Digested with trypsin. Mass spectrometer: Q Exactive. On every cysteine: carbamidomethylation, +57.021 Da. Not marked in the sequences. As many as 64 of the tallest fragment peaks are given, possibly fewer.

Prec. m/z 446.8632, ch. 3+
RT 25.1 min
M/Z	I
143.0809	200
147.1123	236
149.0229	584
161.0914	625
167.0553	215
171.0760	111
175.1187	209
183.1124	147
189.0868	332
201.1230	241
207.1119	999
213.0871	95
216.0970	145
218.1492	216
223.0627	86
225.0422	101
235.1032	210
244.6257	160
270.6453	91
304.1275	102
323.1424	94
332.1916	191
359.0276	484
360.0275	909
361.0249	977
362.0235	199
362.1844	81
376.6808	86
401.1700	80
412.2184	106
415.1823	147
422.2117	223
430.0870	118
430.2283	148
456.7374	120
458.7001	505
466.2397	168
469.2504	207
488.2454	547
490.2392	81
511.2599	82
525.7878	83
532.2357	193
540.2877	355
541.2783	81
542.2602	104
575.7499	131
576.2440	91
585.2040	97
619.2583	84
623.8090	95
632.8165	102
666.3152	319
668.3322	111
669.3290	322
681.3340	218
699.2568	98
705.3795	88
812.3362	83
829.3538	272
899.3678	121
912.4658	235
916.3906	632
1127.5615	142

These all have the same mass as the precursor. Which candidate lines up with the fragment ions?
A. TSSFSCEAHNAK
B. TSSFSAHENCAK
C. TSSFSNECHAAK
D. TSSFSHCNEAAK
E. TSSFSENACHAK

TSSFSCEAHNAK, listed as A. Looking at matched b and y ions, we get 15 for A, 10 for B, 10 for C, 10 for D and 10 for E.

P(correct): 99%
Annotated peaks: 147.1123 = y1, 218.1492 = y2, 332.1916 = y3, 469.2504 = y4, 540.2877 = y5, 270.6453 = y5 2+, 669.3290 = y6, 829.3538 = y7, 415.1823 = y7 2+, 916.3906 = y8, 458.7001 = y8 2+, 532.2357 = y9 2+, 575.7499 = y10 2+, 619.2583 = y11 2+, 189.0868 = b2, 201.1230 = y2-NH3, 812.3362 = y7-NH3, 899.3678 = y8-NH3, 171.0760 = b2-H2O, 161.0914 = a2, 323.1424 = internal-AHN